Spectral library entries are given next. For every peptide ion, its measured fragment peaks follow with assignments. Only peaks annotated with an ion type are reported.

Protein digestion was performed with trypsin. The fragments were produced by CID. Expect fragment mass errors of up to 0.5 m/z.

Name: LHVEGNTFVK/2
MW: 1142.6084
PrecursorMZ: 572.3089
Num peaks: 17
223.16 5 a2
228.20 4 y2-H2O
234.20 10 b2-NH3
251.21 40 b2
350.29 21 b3
479.28 9 b4
494.36 4 y4
665.43 18 y6
666.36 5 y6 isotope
751.41 4 b7
776.48 4 y7-H2O
794.46 54 y7
795.46 17 y7 isotope
893.51 100 y8
894.50 32 y8 isotope
898.51 4 b8
997.57 7 b9
P(correct): 99%

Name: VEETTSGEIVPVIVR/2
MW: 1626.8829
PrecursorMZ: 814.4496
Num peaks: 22
387.35 4 y3
542.24 4 b5-H2O
583.42 100 y5
584.39 5 y5 isotope
629.34 4 b6-H2O
682.49 45 y6
683.57 4 y6 isotope
833.32 7 b8
924.58 24 y8
928.33 14 b9-H2O
929.19 4 b9-H2O isotope
946.46 26 b9
947.60 4 b9 isotope
981.63 37 y9
1027.45 19 b10-H2O
1045.46 44 b10
1046.46 6 b10 isotope
1068.62 26 y10
1169.68 10 y11
1241.65 5 b12
1270.77 8 y12
1354.78 4 b13
P(correct): 99%

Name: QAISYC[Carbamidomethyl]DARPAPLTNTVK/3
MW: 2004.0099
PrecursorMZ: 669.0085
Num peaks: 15
383.25 3 b4-NH3
575.58 11 y11-H2O++
584.57 100 y11++
722.14 54 y13++ or b13++
772.46 8 y7
773.59 4 y7 isotope
803.70 41 y14++
820.39 36 b7-H2O
821.37 17 b7-H2O isotope
838.23 8 b7
839.14 2 b7 isotope
847.22 91 y15++
903.75 50 y16++
940.59 10 y9
941.56 6 y9 isotope
P(correct): 99%